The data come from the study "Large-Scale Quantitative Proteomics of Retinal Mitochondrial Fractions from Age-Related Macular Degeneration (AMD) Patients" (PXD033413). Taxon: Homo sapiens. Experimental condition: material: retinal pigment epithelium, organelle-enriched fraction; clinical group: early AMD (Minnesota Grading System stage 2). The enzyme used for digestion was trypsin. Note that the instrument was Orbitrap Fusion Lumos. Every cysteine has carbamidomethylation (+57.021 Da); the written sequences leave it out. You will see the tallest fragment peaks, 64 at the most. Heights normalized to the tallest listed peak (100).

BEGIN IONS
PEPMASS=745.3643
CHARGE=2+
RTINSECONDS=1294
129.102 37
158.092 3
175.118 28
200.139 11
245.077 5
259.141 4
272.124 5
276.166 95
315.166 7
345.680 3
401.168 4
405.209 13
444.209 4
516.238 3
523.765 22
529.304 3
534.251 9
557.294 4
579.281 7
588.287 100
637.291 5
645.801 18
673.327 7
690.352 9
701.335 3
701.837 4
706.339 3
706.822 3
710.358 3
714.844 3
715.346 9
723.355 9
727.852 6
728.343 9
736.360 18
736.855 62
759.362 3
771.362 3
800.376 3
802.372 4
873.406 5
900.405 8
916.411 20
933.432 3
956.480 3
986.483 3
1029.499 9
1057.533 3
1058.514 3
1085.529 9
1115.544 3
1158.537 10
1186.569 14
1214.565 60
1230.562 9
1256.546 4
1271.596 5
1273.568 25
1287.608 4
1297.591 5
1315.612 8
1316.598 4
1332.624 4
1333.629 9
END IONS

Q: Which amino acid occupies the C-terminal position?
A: Arginine (R).

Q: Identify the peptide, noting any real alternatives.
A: AKDELNEREETR
Posterior probability: 0.99

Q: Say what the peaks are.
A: y9 2+ (588.29), y2 (276.17), p-NH3 2+ (736.86), b10 (1214.57), y1 (175.12), y10-NH3 (1273.57), y8 2+ (523.77), y7-NH3 (916.41), p-H2O 2+ (736.36), y10 2+ (645.80), a10 (1186.57), y3 (405.21), b2 (200.14), y9-NH3 (1158.54), y4 (534.25), y5 (690.35), b9 (1085.53), y8-NH3 (1029.50), b11 (1315.61), b3 (315.17), y9-H2O 2+ (579.28), y5-NH3 (673.33), int DE (245.08), b11-H2O (1297.59), y10-NH3 2+ (637.29), y2-NH3 (259.14), y6-NH3 (802.37), b4 (444.21), y11-NH3 2+ iso1 (701.84), b5 (557.29), y11-NH3 2+ (701.34), b7 (800.38), y4-H2O (516.24), b8 (956.48), a9 (1057.53), y1-NH3 (158.09), y7 (933.43)

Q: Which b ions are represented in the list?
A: b2, b3, b4, b5, b7, b8, b9, b10 and b11.

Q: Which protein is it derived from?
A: Retinaldehyde-binding protein 1 (RLBP1, P12271), residues 48 to 59.

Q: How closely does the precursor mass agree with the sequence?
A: From the calculated m/z, 745.3657, an error of -1.9 ppm follows.